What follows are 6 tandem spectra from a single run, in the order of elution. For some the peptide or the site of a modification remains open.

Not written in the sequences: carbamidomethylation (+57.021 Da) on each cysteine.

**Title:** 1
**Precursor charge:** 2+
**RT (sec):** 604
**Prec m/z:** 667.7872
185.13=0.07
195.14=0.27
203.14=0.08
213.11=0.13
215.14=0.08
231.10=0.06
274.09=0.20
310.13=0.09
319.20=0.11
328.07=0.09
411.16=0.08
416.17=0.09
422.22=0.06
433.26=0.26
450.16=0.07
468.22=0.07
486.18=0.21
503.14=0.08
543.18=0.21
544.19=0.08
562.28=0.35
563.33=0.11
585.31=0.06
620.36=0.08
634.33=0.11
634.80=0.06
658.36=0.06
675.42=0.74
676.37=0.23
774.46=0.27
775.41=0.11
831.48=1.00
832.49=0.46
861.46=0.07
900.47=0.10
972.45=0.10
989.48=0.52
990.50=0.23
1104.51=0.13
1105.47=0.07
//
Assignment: no reliable match

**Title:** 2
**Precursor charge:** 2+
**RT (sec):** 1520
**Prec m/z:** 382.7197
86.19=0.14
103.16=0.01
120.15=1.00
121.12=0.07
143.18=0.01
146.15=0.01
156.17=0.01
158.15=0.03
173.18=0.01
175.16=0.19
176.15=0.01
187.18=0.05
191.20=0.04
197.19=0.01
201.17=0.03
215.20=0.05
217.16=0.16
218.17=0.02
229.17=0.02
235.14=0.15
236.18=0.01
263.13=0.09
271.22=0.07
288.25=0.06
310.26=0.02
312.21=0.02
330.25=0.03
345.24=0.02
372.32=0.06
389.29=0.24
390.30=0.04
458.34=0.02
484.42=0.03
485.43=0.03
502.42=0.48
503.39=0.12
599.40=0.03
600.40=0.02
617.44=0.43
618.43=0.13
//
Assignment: unknown

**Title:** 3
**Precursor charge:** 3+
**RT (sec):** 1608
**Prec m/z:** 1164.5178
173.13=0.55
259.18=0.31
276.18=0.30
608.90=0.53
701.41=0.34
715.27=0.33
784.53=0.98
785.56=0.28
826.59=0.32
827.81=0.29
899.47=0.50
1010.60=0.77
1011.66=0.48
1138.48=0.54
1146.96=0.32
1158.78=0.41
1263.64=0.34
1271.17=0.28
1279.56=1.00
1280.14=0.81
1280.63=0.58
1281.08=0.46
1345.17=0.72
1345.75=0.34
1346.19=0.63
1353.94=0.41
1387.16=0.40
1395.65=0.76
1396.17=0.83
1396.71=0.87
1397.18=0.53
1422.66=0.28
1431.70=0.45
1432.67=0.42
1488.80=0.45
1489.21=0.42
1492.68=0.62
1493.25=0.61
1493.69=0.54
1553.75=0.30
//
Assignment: unassigned

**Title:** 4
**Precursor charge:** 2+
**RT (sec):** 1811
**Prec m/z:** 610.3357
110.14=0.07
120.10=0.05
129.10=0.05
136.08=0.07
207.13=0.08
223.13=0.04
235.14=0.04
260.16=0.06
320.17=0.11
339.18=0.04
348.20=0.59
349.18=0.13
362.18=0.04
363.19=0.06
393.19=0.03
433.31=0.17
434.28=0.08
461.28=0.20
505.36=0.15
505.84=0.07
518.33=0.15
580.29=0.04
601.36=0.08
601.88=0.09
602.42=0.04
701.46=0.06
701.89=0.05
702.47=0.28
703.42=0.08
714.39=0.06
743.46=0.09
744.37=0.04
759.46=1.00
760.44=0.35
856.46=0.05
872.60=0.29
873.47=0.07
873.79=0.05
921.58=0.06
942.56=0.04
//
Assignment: [Gln->pyro-Glu]-QVHIGPVLMSR
ID confidence: high, 99%
Alternative assignments: none
Formula: C54H90N16O14S
Interpreted peaks: H immonium 110.14, a3+ 320.17, b3+ 348.20, y3+ 393.19, a4+ 433.31, b4+ 461.28, y9++ 505.36, b5+ 518.33, p-H2O++ 601.36, y6+ 702.47, y6+ 13C 703.42, b7+ 714.39, y7+ 759.46, y7+ 13C 760.44, y8+ 872.60, y8+ 13C 873.47

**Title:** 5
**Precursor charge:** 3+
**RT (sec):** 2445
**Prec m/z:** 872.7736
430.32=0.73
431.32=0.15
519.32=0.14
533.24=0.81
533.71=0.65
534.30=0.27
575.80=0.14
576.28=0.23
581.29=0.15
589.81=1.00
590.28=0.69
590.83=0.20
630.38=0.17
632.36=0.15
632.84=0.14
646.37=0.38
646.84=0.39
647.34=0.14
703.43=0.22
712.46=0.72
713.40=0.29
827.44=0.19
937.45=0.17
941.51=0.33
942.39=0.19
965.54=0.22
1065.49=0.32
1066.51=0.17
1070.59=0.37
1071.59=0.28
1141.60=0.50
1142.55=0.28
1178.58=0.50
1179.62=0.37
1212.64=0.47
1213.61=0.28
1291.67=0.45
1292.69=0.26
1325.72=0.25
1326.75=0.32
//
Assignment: PIEEHMAEQLILAAENDPNAPSVK
ID confidence: fairly high, 90%
Alternative assignments: none
Formula: C113H182N30O39S
Interpreted peaks: y4+ 430.32, y4+ 13C 431.32, b9++ 533.24, b10++ 589.81, b11++ 646.37, y7+ 712.46, y7+ 13C 713.40, y8+ 827.44, b8+ 937.45, y9+ 941.51, y9+ 13C 942.39, b9+ 1065.49, b9+ 13C 1066.51, y10+ 1070.59, y10+ 13C 1071.59, y11+ 1141.60, b10+ 1178.58, b10+ 13C 1179.62, y12+ 1212.64, y12+ 13C 1213.61, b11+ 1291.67, b11+ 13C 1292.69, y13+ 1325.72

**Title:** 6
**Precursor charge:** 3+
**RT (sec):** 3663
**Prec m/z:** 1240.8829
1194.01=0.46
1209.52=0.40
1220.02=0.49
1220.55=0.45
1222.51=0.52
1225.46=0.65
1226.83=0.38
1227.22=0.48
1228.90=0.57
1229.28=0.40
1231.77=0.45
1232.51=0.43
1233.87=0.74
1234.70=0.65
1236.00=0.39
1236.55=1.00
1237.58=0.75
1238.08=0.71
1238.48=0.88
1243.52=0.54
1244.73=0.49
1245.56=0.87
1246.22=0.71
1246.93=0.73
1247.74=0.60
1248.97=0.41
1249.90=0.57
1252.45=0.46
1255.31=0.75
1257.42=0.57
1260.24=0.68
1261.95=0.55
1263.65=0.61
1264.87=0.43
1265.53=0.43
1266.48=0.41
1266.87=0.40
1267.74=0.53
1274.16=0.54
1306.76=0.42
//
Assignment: unassigned

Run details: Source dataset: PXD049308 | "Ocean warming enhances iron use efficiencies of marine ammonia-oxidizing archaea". Sample from Nitrosopumilus maritimus SCM1. The sample: strain: SCM1; material: whole cells; medium: trace metal clean medium with 1 mM ammonia. The digest was prepared with trypsin. The experiment used Orbitrap Fusion as its mass spectrometer. Fragment tolerance: 0.5 m/z.